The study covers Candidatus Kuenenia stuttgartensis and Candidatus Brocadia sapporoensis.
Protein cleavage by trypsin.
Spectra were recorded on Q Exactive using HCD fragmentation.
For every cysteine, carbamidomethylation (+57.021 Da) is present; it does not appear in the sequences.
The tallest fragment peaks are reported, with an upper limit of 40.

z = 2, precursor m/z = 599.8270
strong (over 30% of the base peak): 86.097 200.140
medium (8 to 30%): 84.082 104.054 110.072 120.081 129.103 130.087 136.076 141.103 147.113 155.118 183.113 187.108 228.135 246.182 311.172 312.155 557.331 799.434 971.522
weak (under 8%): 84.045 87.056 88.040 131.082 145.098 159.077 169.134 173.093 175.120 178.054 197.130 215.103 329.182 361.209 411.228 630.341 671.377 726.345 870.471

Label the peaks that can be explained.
[(147.113, "y1"), (246.182, "y2"), (361.209, "y3"), (557.331, "y5"), (671.377, "y6"), (799.434, "y8"), (870.471, "y9"), (971.522, "y10"), (228.135, "b2"), (329.182, "b3"), (129.103, "y1-18"), (130.087, "y1-17"), (311.172, "b3-18"), (312.155, "b3-17"), (87.056, "a1"), (200.140, "a2"), (145.098, "internal-TA-28"), (169.134, "internal-PV-28"), (173.093, "internal-TA"), (187.108, "internal-VD-28"), (197.130, "internal-PV"), (215.103, "internal-VD"), (411.228, "internal-PVDV"), (84.082, "imm K-17"), (86.097, "imm L/I"), (88.040, "imm D")]

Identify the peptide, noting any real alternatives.
NITAGANPVDVK
Probability: 0.99
Not ruled out: -

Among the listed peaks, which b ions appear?
b2 and b3.

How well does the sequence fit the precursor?
That is an error of +3.4 ppm, since the calculated m/z is 599.8250.